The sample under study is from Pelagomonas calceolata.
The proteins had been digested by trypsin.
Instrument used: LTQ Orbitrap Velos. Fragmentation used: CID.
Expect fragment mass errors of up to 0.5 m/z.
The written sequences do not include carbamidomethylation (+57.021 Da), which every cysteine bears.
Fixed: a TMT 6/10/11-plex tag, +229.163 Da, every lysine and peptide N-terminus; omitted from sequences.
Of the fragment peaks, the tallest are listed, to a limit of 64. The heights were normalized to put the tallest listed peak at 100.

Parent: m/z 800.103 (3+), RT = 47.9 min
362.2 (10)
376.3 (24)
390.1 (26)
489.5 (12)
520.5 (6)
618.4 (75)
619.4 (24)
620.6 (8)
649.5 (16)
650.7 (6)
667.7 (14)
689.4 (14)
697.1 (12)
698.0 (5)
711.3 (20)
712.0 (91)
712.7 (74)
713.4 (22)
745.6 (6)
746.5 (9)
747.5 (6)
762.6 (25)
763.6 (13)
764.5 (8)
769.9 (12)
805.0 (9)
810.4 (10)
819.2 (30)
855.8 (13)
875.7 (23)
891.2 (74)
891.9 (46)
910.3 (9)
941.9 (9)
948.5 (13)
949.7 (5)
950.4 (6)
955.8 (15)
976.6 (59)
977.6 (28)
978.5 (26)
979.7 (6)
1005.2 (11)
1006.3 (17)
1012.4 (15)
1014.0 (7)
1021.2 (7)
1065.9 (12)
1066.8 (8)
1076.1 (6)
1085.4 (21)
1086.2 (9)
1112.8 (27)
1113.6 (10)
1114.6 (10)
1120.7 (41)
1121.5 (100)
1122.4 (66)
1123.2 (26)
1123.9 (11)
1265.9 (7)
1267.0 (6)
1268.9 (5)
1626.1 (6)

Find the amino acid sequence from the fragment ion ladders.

The precursor, m/z 800.103 with charge state 3+, has neutral mass 2397.287 Da.

y ions in order from the C-terminus, measured from water plus a proton (19.018):
y1 376.3: +357.3 = K(+229.16)
y2 489.5: +113.2 = L/I
y3 649.5: +160.0 = C(+57.02)
y4 762.6: +113.1 = L/I
y5 891.9: +129.3 = E
y7 1065.9: +174.0 = perhaps S + S
MH+ exceeds the last y ion by 1332.4, corresponding to residues left unassigned

b-ion series, N-terminus onward, starting at 1.007 (a proton):
b1 390.1: +389.1 = C(+57.02) with the terminal +229.16
b3 618.4: +228.3 = a gap that may be D + L/I, or E + V, or M + P, or N + N (this step gives no order)
b4 689.4: +71.0 = A
b(n) 976.6: +287.2 = a gap that may be M + R, or T + W (this step gives no order)

The complement of y 1065.9 lies 356.8 from b 976.6: K(+229.16)

Putting the steps together: C{228.3}A{287.2}K{174.0}ELCLK. This is not a full sequence. Each L may be isoleucine.

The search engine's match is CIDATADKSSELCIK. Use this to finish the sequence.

228.3 Da is ID, whose residues add up to 228.111.
287.2 Da is TAD, whose residues add up to 287.112.
174.0 Da is SS, whose residues add up to 174.064.
The peptide's calculated mass is 2397.285 Da.

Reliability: 0.99
Peak identities: 712.0 y8++ | 618.4 b3+ | 891.2 y12++ | 976.6 b7+ | 891.9 y5+ | 819.2 b11++ | 977.6 b7+ M+1 | 390.1 b1+ | 762.6 y4+ | 619.4 b3+ M+1 | 376.3 y1+ | 875.7 b12++ | 711.3 b9++ | 649.5 y3+ | 955.8 b13++ | 1012.4 b14++ | 689.4 b4+ | 667.7 b8++ | 948.5 y13++ | 763.6 y4+ M+1 | 855.8 y11++ | 489.5 y2+ | 1065.9 y7+ | 1005.2 y14++ | 362.2 a1+ | 805.0 y10++ | 1066.8 y7+ M+1